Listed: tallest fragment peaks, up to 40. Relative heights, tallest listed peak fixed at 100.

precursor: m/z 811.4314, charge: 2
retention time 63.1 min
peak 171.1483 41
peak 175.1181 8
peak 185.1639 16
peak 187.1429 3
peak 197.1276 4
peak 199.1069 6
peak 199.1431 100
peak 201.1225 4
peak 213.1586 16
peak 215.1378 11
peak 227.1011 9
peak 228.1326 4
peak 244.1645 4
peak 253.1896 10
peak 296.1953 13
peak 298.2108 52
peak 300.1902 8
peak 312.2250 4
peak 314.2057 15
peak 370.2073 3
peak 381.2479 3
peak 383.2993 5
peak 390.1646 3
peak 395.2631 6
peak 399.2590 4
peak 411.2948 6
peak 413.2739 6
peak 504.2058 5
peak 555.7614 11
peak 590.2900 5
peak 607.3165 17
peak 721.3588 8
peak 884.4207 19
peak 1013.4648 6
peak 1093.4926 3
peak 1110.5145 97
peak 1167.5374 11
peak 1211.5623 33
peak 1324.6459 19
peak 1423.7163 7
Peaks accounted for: 175.1181 [y1 +R]; 607.3165 [y5]; 721.3588 [y6 +N]; 884.4207 [y7 +Y]; 1013.4648 [y8 +E]; 1110.5145 [y9 +P]; 555.7614 [y9 2+]; 1211.5623 [y10 +T]; 1324.6459 [y11 +I]; 1423.7163 [y12 +V]; 199.1431 [b2 +VV]; 298.2108 [b3 +V]; 411.2948 [b4 +I]; 590.2900 [y5-NH3]; 1093.4926 [y9-NH3]; 171.1483 [a2]; 383.2993 [a4]; 185.1639 [internal VI-CO]; 187.1429 [internal IT-CO]; 197.1276 [internal IT-H2O]; 199.1069 [internal TP]; 213.1586 [internal VI]; 215.1378 [internal IT]; 227.1011 [internal PE]; 296.1953 [internal VIT-H2O]; 312.2250 [internal VVI]; 314.2057 [internal VIT]; 390.1646 [internal PEY]; 413.2739 [internal VVIT]; 504.2058 [internal PEYN]
Proposed peptide: VVVITPEYNPTAYR (99%)
PTMs: none | Chemical formula: C75H116N18O22 | Theoretical neutral mass: 1620.8512 Da | Precursor mass error: -1.8 ppm | Neutral mass: 1620.848 Da | Order taken from the database: P10-Y13

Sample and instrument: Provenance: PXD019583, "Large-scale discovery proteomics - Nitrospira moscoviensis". This sample is of Nitrospira moscoviensis origin. Sample details: run type: fraction series; strain: M-1; genome: NZ_CP011801.1; material: cells; medium: NOB mineral salts medium with nitrite; setting: membrane bioreactor, steady state; extract: soluble protein fraction, high pH reversed-phase fractionated; fraction: high pH fraction 3. The protease here was trypsin. Measurements were performed with Q Exactive as the instrument.